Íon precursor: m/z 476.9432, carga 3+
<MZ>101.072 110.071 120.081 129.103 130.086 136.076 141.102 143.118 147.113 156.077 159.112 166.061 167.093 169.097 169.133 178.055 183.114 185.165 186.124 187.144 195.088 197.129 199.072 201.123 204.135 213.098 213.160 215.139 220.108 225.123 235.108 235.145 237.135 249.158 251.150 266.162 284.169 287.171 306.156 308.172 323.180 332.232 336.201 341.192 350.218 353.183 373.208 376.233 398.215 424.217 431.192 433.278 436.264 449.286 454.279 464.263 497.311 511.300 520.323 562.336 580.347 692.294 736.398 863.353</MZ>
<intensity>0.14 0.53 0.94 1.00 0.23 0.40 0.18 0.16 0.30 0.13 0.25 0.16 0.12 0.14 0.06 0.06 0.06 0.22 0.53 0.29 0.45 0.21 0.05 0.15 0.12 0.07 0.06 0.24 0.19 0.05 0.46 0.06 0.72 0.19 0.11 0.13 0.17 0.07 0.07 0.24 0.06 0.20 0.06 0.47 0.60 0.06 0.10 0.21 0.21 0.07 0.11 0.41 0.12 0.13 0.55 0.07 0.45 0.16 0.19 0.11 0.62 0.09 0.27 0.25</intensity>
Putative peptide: VHIVATDIFTGKK (prob. 99%)
Chemical formula: C66H109N17O18
Precursor mass error: -4.1 ppm
Explained intensity: 41%
Cleavages seen: 9 of 12
Taxon: Verticillium dahliae
Precursor neutral mass: 1427.808 Da
Peak annotations: 147.113 = y1; 332.232 = y3; 433.278 = y4; 580.347 = y5; 237.135 = b2; 350.218 = b3; 449.286 = b4; 520.323 = b5; 736.398 = b7; 129.103 = y1-H2O; 130.086 = y1-NH3; 562.336 = y5-H2O; 287.171 = internal TGK; 110.071 = imm. H; 120.081 = imm. F

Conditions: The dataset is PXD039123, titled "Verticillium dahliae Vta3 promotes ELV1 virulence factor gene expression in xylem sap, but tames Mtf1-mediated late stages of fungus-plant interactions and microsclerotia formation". Sample origin: Verticillium dahliae JR2. The sample: strain: JR2; material: mycelium; medium: potato dextrose medium; time: 5 days growth; extract: GFP-Trap pull-down eluate. Protein cleavage by trypsin. Tandem mass spectra were obtained on Q Exactive HF. Fragments with a clear isotope pattern were recalculated as singly charged ions.